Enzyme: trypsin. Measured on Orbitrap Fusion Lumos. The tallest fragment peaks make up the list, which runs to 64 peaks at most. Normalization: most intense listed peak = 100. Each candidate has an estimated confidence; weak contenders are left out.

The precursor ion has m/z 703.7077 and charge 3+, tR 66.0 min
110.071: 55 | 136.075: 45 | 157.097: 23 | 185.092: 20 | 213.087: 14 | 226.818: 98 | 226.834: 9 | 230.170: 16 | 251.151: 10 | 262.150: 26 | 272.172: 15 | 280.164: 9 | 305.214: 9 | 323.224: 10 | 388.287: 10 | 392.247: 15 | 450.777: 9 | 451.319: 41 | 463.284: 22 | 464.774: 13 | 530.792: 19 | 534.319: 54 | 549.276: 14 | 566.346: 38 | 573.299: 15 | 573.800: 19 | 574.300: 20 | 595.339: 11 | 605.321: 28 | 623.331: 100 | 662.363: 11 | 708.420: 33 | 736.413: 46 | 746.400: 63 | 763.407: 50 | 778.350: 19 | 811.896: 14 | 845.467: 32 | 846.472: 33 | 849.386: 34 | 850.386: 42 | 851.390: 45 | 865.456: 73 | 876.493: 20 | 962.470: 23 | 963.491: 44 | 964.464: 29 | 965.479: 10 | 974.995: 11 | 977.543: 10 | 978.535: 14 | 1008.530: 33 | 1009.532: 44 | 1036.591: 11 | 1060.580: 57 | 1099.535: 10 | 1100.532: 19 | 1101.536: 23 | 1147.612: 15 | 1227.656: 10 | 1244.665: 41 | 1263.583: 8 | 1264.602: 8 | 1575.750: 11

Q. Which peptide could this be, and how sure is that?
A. [TMTpro]-SSGSIEPSPSITLNYPR
Match probability: 0.99

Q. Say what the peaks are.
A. 623.33 b4, 865.46 b6, 1060.58 y9, 763.41 y6, 736.41 b5, 136.08 Imm-Y, 1244.67 y11, 708.42 a5, 605.32 b4-18, 574.30 y10^2, 876.49 y7, 530.79 y9^2, 392.25 b1, 1147.61 y10, 272.17 y2, 573.30 y16^3, 549.28 y4, 662.36 y5, 595.34 a4, 305.21 tag ion
Further peaks fit a co-eluting peptide: [TMTpro]-SAAPDVYHLANMAAESR [z=3] - 262.15 y2, 463.28 b2, 534.32 b3, 746.40 b5, 778.35 y7, 845.47 b6, 849.39 y8, 962.47 y9, 1008.53 b7, 1099.54 y10